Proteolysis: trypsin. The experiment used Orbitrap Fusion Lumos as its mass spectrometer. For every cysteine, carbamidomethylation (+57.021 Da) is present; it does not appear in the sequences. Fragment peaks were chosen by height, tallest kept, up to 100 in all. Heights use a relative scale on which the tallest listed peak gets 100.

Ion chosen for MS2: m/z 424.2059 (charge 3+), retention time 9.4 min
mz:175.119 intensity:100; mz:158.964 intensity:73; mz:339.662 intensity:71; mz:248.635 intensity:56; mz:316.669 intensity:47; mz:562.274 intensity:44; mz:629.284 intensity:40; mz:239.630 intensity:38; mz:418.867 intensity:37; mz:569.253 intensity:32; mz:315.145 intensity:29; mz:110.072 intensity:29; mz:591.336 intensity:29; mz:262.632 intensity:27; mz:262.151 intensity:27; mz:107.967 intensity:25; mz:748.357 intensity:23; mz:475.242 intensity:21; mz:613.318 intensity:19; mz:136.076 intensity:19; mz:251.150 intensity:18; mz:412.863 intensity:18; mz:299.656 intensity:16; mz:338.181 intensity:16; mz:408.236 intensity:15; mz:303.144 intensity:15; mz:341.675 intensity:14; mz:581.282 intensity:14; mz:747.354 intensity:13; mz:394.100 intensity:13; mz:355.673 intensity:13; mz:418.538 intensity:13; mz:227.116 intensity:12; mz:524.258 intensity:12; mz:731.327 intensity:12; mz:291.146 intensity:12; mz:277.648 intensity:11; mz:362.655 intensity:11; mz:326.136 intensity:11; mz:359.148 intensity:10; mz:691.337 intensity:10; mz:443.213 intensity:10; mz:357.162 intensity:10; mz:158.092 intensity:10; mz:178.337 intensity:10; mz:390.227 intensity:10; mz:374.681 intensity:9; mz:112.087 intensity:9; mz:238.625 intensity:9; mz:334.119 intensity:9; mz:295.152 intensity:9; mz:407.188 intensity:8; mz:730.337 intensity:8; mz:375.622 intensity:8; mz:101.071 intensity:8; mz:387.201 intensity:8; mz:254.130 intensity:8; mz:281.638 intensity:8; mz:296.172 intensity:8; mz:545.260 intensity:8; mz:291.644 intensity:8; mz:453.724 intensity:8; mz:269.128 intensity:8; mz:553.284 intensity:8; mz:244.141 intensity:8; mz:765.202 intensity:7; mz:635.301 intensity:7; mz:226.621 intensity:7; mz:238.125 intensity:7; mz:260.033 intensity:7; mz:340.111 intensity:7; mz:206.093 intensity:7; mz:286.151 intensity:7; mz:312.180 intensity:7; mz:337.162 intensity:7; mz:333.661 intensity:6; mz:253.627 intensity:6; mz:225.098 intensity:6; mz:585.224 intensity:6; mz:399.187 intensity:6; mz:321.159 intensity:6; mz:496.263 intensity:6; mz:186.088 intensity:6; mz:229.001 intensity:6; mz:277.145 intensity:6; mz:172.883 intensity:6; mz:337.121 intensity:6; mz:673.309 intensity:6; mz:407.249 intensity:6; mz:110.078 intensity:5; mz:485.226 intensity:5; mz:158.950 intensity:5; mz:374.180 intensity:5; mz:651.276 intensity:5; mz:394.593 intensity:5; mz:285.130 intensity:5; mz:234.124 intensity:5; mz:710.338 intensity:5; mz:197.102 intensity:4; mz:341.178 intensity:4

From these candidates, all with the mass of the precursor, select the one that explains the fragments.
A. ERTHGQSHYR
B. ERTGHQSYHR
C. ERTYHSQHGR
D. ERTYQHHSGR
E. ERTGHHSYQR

Answer: A
Ion matches (b and y): 14 for A, 10 for B, 3 for C, 4 for D and 6 for E.

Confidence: very high
Peak labels: 101.071: Imm-Q; 110.072: Imm-H; 112.087: Imm-R-NH3; 136.076: Imm-Y; 158.092: y1-NH3; 175.119: y1; 238.125: y3^2+; 253.627: b4-H2O^2+; 262.632: b4^2+; 269.128: b2-NH3; 281.638: y4^2+; 286.151: b2; 291.146: b5^2+; 321.159: y2-NH3; 338.181: y2; 374.180: y6^2+; 387.201: b3; 475.242: y3; 496.263: a4; 524.258: b4; 553.284: a5; 562.274: y4; 581.282: b5; 673.309: y5-NH3; 747.354: y6